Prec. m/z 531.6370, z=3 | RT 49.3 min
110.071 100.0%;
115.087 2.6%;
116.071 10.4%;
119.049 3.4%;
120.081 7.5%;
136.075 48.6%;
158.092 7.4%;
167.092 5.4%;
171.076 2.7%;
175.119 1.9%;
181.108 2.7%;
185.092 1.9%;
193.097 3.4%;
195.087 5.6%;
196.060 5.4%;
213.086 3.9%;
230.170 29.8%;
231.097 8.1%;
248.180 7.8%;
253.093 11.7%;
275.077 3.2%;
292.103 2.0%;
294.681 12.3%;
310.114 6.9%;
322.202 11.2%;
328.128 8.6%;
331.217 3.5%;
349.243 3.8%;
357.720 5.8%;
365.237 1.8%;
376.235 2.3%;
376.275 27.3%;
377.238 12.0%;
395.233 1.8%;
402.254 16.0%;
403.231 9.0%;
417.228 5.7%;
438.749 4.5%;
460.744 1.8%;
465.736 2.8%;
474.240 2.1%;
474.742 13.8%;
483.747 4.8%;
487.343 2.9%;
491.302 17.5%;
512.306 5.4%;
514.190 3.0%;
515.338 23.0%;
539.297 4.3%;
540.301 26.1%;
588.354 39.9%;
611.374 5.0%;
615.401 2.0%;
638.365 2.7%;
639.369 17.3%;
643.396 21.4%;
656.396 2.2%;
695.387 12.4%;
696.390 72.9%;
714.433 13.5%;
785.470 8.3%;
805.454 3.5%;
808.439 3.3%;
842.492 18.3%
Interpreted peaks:
376.275: y1 +K[+229.1629]
491.302: y2 +D
588.354: y3 +P
294.681: y3^2+
808.439: y5 +GY
331.217: b1 +[+229.1629]-T
402.254: b2 +A
515.338: b3 +I
643.396: b4 +Q
714.433: b5 +A
785.470: b6 +A
842.492: b7 +G
487.343: a3
615.401: a4
136.075: imm(Y)
230.170: intact tag
Peptide: [+229.1629]-TAIQAAGYPDK[+229.1629]
Probability correct: 99%
PTMs: a TMT 6/10/11-plex tag on the N-terminus and a TMT 6/10/11-plex tag on K11
Bond coverage: 10 of 10
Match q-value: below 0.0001
Protein: Beta-enolase (ENO3, F7C959)
Location: 243-253
Organism: Equus caballus

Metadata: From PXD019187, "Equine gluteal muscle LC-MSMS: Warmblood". Derived from Equus caballus. The sample: strain: Warmblood; material: gluteus medius muscle; mixed groups: myofibrillar myopathy and control horses in one TMT10 set; extract: RIPA buffer protein extract, tryptic peptides. The protease used was trypsin. Acquisition was done on Q Exactive HF.